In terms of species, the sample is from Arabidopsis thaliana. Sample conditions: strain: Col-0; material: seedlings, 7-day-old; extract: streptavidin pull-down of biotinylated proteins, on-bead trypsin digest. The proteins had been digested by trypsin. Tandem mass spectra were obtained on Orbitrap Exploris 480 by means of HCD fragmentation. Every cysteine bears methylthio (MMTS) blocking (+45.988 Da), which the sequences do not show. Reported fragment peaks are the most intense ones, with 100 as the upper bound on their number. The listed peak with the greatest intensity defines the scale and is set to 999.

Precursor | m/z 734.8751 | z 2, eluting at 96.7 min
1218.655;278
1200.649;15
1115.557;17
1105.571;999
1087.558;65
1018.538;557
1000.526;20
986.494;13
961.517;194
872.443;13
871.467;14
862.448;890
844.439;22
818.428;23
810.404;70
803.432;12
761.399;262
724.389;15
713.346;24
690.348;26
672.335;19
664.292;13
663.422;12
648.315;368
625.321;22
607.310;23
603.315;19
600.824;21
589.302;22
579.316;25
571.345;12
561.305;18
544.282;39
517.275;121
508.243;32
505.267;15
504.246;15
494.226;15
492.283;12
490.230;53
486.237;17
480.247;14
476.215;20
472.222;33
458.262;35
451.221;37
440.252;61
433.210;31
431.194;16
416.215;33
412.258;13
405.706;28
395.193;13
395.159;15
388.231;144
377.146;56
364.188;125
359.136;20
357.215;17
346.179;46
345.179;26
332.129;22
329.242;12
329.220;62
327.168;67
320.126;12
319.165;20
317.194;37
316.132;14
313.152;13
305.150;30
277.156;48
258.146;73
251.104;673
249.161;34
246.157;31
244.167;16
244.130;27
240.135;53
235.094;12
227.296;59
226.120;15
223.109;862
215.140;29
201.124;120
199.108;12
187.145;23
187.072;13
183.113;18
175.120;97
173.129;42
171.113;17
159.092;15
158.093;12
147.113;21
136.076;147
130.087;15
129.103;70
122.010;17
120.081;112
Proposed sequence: SYLSGVTIMEAAAR
P(correct): 99%
Elemental formula: C63H105N17O21S
Precursor error: -2.4 ppm
Cleavages seen: 12 of 13
Peak identities:
- Y immonium, 136.076
- y1-NH3, 158.093
- int. LS-CO, 173.129
- y1, 175.120
- int. LS-H2O, 183.113
- int. TI-CO, 187.145
- int. LS, 201.124
- int. TI, 215.140
- a2, 223.109
- int. SGV-H2O, 226.120
- int. LSG-H2O, 240.135
- int. SGV, 244.130
- y2, 246.157
- int. YL-CO, 249.161
- b2, 251.104
- int. LSG, 258.146
- int. YL, 277.156
- y3, 317.194
- int. MEA, 332.129
- int. SGVT, 345.179
- b3-H2O, 346.179
- int. LSGV, 357.215
- b3, 364.188
- y4, 388.231
- b4-H2O, 433.210
- b4, 451.221
- a5, 480.247
- b5-H2O, 490.230
- b5, 508.243
- y5, 517.275
- y11-H2O++, 544.282
- a6, 579.316
- b6-H2O, 589.302
- y12-H2O++, 600.824
- b6, 607.310
- y6, 648.315
- b7-H2O, 690.348
- y7, 761.399
- b8-H2O, 803.432
- y8-H2O, 844.439
- y8, 862.448
- y9, 961.517
- y10-H2O, 1000.526
- y10, 1018.538
- y11-H2O, 1087.558
- y11, 1105.571
- y12-H2O, 1200.649
- y12, 1218.655